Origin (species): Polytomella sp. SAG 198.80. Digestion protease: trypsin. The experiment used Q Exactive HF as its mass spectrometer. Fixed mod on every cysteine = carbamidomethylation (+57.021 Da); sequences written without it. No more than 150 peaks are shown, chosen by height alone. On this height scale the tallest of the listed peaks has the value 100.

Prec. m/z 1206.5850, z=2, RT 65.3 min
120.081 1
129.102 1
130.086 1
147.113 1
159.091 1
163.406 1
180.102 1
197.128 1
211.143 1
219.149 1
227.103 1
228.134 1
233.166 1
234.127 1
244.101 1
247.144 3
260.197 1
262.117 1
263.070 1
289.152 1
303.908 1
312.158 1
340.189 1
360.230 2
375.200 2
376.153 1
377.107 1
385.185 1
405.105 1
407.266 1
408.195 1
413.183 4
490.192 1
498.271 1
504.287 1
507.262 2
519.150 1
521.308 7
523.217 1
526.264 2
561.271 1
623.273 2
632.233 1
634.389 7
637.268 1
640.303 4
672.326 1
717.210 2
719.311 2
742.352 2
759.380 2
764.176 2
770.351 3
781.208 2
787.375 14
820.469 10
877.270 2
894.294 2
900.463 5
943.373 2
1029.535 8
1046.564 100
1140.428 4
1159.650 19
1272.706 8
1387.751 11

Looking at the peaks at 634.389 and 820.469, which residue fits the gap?
They sit 186.080 apart, and that matches tryptophan (W) (residue mass 186.079).

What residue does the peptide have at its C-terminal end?
K, that is, lysine.

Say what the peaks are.
147.113 (y(1)), 260.197 (y(2)), 407.266 (y(3)), 521.308 (y(4)), 634.389 (y(5)), 820.469 (y(6)), 1046.564 (y(8)), 1159.650 (y(9)), 1387.751 (y(11)), 247.144 (b(2)), 360.230 (b(3)), 507.262 (b(4)), 1140.428 (b(9)), 129.102 (y(1)-H2O), 130.086 (y(1)-NH3), 1029.535 (y(8)-NH3), 719.311 (b(6)-NH3), 219.149 (a(2)), 211.143 (internal-IP), 227.103 (internal-PE), 228.134 (internal-LN), 262.117 (internal-NF), 263.070 (internal-M[Oxidation]D), 375.200 (internal-LNF), 376.153 (internal-IM[Oxidation]D), 405.105 (internal-CED), 408.195 (internal-FIM[Oxidation]), 413.183 (internal-PEW), 490.192 (internal-IM[Oxidation]DN), 519.150 (internal-DNCE), 523.217 (internal-FIM[Oxidation]D), 526.264 (internal-IPEW), 640.303 (internal-PEWLN), 787.375 (internal-PEWLNF), 120.081 (F immonium), 159.091 (W immonium)

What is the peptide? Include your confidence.
#1 VFIM[Oxidation]DNCEDIIPEWLNFIK: almost certain

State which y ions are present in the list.
y1, y2, y3, y4, y5, y6, y8, y9 and y11.

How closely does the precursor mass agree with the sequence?
The m/z calculates to 1206.5843, so the error is +0.5 ppm.

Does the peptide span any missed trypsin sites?
There are none.

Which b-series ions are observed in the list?
b2, b3, b4 and b9.